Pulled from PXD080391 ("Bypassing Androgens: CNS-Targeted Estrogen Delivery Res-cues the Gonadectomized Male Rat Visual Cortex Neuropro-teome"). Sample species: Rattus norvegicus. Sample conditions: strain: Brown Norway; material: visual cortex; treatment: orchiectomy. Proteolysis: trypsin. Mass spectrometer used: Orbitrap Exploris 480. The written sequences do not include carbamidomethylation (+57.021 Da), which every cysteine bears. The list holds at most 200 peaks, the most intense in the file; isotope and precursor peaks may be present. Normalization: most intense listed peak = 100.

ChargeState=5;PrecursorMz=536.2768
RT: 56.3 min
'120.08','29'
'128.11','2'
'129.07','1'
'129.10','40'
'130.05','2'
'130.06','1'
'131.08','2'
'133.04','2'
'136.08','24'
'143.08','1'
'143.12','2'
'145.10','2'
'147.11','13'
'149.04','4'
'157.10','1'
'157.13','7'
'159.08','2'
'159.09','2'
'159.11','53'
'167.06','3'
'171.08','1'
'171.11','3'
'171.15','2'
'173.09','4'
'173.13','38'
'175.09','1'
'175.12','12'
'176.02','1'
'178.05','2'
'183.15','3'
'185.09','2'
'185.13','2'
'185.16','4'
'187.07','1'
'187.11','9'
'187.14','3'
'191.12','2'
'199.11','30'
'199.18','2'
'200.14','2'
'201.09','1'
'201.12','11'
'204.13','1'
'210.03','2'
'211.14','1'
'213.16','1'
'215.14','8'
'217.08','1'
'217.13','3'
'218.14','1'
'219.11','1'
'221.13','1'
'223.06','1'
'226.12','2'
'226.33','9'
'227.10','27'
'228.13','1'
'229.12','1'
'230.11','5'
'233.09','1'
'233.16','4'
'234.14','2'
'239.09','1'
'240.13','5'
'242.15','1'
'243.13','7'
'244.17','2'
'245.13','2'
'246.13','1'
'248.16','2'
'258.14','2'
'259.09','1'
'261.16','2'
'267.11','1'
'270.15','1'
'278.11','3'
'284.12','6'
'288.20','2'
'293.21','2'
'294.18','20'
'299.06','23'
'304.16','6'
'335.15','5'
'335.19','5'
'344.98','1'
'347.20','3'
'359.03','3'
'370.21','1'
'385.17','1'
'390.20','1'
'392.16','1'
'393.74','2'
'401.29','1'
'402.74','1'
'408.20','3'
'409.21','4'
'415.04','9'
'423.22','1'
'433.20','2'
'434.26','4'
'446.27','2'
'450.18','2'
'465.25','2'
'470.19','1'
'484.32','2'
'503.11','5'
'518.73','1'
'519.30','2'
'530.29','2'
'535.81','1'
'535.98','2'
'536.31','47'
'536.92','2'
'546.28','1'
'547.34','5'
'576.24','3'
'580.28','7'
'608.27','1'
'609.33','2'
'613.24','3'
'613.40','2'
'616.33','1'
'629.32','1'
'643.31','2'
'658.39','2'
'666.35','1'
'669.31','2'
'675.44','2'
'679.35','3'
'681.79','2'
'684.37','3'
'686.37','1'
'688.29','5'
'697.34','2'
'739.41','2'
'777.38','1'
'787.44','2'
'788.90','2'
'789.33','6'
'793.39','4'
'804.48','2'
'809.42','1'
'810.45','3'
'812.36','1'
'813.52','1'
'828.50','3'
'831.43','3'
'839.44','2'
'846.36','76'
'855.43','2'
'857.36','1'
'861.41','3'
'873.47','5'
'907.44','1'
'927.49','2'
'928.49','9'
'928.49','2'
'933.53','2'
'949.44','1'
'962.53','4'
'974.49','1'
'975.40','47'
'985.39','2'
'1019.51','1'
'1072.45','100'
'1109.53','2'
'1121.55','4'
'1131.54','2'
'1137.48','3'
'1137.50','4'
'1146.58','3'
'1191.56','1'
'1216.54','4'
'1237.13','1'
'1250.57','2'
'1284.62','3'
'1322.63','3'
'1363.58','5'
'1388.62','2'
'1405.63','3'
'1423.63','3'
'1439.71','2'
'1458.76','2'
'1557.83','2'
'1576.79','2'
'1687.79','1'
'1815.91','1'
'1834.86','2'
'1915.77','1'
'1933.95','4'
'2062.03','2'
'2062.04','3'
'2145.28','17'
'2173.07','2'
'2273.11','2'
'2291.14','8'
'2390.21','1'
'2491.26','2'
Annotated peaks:
ion	m/z
immonium F	120.08
y1-H2O	129.10
y1	147.11
a2	159.11
b2	187.11
y2	248.16
b3-H2O	270.15
y3	335.19
y7-H2O++	393.74
y7++	402.74
y4	434.26
y5	547.34
b6	616.33
y6	675.44
y13++	788.90
y7	804.48
y8	933.53
y21-H2O++	1237.13
y12	1439.71
y13	1576.79
y15	1834.86
y16	1933.95
y17	2062.04
y18-NH3	2173.07
y19-H2O	2273.11
y19	2291.14
y20	2390.21
y21	2491.26
Assignment: SVTVTQKVEEHEETFEEKLVSTK [0.99]
Modified residues: none
Formula: C116H189N29O43
Monoisotopic mass: 2676.3494 Da
Mass error: -0.7 ppm
Explained intensity: 19%
Backbone bonds with an ion: 16 of 22
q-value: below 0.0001
Protein match: Neurofilament medium polypeptide (Nefm, P12839)